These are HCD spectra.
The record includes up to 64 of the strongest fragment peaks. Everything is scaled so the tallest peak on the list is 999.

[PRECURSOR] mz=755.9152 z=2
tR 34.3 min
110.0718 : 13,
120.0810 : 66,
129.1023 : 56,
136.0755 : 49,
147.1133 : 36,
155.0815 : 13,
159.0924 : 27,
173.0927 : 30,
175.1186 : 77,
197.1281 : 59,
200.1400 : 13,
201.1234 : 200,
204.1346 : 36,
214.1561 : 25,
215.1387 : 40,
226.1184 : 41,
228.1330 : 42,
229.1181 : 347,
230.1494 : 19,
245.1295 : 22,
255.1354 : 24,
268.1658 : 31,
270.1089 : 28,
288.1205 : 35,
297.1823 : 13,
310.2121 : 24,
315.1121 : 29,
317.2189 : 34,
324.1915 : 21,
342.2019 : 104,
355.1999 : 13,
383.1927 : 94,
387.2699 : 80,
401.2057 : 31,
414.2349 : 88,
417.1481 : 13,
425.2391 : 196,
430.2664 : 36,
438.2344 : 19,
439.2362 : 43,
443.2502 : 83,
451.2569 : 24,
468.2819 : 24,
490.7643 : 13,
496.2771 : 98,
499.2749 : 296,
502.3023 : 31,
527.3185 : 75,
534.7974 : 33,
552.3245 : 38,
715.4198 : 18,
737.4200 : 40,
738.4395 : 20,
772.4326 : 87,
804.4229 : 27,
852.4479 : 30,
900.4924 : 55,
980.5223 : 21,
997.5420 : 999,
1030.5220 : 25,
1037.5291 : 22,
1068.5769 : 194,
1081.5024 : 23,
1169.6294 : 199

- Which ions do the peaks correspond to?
  - y1, 175.12
- y3, 387.27
- y4, 502.30
- y7, 772.43
- y8, 900.49
- y9, 997.54
- y9 2+, 499.27
- y10, 1068.58
- y10 2+, 534.80
- y11, 1169.63
- b2, 229.12
- b3, 342.20
- b4, 443.25
- y9-NH3, 980.52
- y9-NH3 2+, 490.76
- b3-H2O, 324.19
- b4-H2O, 425.24
- b5-H2O, 496.28
- a2, 201.12
- int TA-H2O, 155.08
- int TA, 173.09
- int LT-H2O, 197.13
- int LT, 215.14
- int PQ, 226.12

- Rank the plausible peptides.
  DLLTAPQGNVDLVR
Posterior probability: 0.99

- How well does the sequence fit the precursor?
  Taking 755.9148 as the calculated m/z, the error equals +0.5 ppm.